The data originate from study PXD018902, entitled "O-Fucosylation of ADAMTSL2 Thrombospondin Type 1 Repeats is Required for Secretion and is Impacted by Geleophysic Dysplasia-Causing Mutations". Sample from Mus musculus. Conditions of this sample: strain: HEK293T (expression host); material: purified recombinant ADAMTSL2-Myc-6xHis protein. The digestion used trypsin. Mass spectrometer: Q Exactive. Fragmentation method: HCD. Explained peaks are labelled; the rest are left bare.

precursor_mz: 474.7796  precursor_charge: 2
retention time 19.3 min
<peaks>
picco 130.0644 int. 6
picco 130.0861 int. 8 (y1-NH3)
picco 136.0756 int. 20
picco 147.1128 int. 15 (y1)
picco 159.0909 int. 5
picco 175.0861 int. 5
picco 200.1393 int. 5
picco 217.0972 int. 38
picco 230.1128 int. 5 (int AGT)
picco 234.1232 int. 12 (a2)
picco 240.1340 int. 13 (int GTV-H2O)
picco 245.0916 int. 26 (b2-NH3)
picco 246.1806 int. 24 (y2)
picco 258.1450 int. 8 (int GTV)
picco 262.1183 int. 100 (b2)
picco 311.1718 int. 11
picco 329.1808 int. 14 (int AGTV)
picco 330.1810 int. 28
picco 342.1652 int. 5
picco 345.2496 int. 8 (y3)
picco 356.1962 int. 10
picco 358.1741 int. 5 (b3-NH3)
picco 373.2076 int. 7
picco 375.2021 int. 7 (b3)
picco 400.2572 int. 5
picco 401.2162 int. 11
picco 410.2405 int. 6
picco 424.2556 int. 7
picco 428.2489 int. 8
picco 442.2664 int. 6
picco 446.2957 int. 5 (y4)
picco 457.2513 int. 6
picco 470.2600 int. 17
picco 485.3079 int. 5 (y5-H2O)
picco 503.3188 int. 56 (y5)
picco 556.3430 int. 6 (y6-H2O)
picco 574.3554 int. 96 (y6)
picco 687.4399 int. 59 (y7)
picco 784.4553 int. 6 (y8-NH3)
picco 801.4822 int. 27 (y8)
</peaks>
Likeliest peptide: FNIAGTVVK
Estimated probability: 99%
Mods: none | Formula: C44H73N11O12 | Theoretical neutral mass: 947.5440 Da | Share of listed intensity explained: 71% | Bond coverage: 8 of 8 | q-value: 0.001 | Protein match: ADAMTS-like protein 2 (Adamtsl2, Q7TSK7) | Observed mass: 947.545 Da | Residues whose order the peaks leave open: none